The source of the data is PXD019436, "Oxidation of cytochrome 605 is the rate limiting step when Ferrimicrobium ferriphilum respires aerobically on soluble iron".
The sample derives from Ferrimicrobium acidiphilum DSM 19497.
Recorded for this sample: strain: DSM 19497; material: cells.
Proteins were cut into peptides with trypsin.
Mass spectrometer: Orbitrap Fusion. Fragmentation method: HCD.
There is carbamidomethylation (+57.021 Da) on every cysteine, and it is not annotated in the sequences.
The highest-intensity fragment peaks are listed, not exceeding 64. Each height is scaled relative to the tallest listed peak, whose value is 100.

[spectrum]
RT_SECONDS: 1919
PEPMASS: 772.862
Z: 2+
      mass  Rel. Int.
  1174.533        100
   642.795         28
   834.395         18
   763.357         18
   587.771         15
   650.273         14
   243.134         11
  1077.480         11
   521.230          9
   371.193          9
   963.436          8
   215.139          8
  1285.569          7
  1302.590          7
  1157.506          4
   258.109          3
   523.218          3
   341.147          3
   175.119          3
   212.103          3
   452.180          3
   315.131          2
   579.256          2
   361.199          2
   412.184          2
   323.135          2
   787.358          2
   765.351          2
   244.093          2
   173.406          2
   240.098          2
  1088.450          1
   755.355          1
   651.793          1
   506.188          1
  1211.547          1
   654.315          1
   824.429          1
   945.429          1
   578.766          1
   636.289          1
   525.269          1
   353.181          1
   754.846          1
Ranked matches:
#1 LEQPNEALECWR (near certain, 99%)
Theoretical neutral mass: 1543.7089 Da | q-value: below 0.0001 | Taxon: Ferrimicrobium acidiphilum | Stretches of unproven order: L1-E2
Annotated peaks:
| m/z | ion |
|---|---|
| 175.119 | y1 |
| 212.103 | internal PN |
| 215.139 | a2 |
| 240.098 | internal EQ-H2O |
| 243.134 | b2 |
| 244.093 | internal NE |
| 258.109 | internal EQ |
| 315.131 | internal NEA |
| 323.135 | internal PNE-H2O |
| 341.147 | internal PNE |
| 353.181 | b3-H2O |
| 361.199 | y2 |
| 371.193 | b3 |
| 412.184 | internal PNEA |
| 521.230 | y3 |
| 525.269 | internal PNEAL |
| 578.766 | y9-H2O++ |
| 579.256 | y9-NH3++ |
| 587.771 | y9++ |
| 642.795 | y10-H2O++ |
| 650.273 | y4 |
| 654.315 | internal PNEALE |
| 763.357 | y5 |
| 834.395 | y6 |
| 945.429 | y7-H2O |
| 963.436 | y7 |
| 1077.480 | y8 |
| 1157.506 | y9-NH3 |
| 1174.533 | y9 |
| 1285.569 | y10-NH3 |
| 1302.590 | y10 |